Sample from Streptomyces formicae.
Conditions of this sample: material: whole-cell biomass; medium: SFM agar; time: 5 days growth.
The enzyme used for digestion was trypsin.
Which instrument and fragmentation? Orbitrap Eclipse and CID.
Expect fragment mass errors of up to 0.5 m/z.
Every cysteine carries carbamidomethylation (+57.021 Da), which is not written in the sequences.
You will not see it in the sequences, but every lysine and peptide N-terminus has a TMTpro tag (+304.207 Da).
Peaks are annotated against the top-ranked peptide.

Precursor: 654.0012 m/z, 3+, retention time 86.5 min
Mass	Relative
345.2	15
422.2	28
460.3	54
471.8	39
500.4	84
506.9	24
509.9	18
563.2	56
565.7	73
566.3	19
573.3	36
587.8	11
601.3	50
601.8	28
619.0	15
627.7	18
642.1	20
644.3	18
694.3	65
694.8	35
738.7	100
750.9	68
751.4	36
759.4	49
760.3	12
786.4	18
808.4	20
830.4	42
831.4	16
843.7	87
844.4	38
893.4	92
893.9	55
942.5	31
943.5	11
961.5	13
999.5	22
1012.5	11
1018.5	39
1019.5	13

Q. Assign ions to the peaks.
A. 345.2 [y3 +AVR] | 460.3 [y4 +D] | 573.3 [y5 +L] | 644.3 [y6 +A] | 759.4 [y7 +D] | 830.4 [y8 +A] | 961.5 [y9 +M] | 1018.5 [y10 +G] | 509.9 [y10++] | 587.8 [y12++ +GV] | 786.4 [b4] | 422.2 [b5++ +G] | 942.5 [b6 +V] | 999.5 [b7 +G] | 565.7 [b8++ +M] | 601.3 [b9++ +A] | 694.3 [b11++ +DA] | 750.9 [b12++ +L] | 808.4 [b13++ +D] | 843.7 [b14++ +A] | 893.4 [b15++ +V] | 760.3 [y7 iso1] | 831.4 [y8 iso1] | 943.5 [b6 iso1] | 1019.5 [y10 iso1]

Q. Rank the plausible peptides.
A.
#1 NGFYGVGMADALDAVR [0.99]

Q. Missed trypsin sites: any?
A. The peptide contains none.

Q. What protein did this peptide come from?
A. Secreted subtilisin-like protease (KY5_1732, A0A291Q4P7), residues 504 to 519.

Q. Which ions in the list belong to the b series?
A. b4, b5, b6, b7, b8, b9, b11, b12, b13, b14 and b15.